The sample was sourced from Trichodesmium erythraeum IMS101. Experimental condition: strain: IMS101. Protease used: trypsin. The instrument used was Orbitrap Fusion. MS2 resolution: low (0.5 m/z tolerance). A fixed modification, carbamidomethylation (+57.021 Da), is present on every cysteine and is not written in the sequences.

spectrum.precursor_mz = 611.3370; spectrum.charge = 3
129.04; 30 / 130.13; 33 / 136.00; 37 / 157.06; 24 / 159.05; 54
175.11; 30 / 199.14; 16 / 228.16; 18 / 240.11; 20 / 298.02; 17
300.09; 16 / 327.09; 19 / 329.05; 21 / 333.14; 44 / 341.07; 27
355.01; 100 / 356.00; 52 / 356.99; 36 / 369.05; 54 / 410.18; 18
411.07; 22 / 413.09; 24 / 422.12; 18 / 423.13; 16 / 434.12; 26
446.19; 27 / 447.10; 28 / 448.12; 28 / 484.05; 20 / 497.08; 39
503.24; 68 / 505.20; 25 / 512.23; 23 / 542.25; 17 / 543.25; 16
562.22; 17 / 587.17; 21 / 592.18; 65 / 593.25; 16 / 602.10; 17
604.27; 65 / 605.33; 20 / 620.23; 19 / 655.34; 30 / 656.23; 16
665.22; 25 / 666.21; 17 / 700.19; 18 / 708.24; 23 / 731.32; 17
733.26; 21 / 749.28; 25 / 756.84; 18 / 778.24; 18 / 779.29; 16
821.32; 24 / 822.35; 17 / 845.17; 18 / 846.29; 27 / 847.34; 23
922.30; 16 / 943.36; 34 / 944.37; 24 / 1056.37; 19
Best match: KVVTNLLAATGVDQMGSK
How sure: 99%
Next best: none close
Modified residues: none
Precursor error: +1.0 ppm
Explained intensity: 18%
Bond coverage: 9 of 17
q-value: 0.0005
Residues whose order the peaks leave open: K1-V2, T4-N5, L7-A8, G11-V12, D13-Q14, M15-K18
Annotation:
129.04; 30 y1-H2O / 130.13; 33 ? / 136.00; 37 ? / 157.06; 24 ? / 159.05; 54 ?
175.11; 30 ? / 199.14; 16 ? / 228.16; 18 b2 / 240.11; 20 ? / 298.02; 17 ?
300.09; 16 ? / 327.09; 19 b3 / 329.05; 21 ? / 333.14; 44 y6^2 / 341.07; 27 ?
355.01; 100 ? / 356.00; 52 ? / 356.99; 36 ? / 369.05; 54 ? / 410.18; 18 b4-H2O
411.07; 22 ? / 413.09; 24 ? / 422.12; 18 y4 / 423.13; 16 ? / 434.12; 26 ?
446.19; 27 ? / 447.10; 28 ? / 448.12; 28 ? / 484.05; 20 ? / 497.08; 39 y10^2
503.24; 68 ? / 505.20; 25 ? / 512.23; 23 ? / 542.25; 17 b5 / 543.25; 16 ?
562.22; 17 ? / 587.17; 21 ? / 592.18; 65 ? / 593.25; 16 ? / 602.10; 17 ?
604.27; 65 ? / 605.33; 20 ? / 620.23; 19 ? / 655.34; 30 b6 / 656.23; 16 b6 M+1
665.22; 25 y6 / 666.21; 17 ? / 700.19; 18 ? / 708.24; 23 ? / 731.32; 17 ?
733.26; 21 ? / 749.28; 25 ? / 756.84; 18 ? / 778.24; 18 ? / 779.29; 16 ?
821.32; 24 y8 / 822.35; 17 ? / 845.17; 18 ? / 846.29; 27 ? / 847.34; 23 ?
922.30; 16 y9 / 943.36; 34 ? / 944.37; 24 ? / 1056.37; 19 ?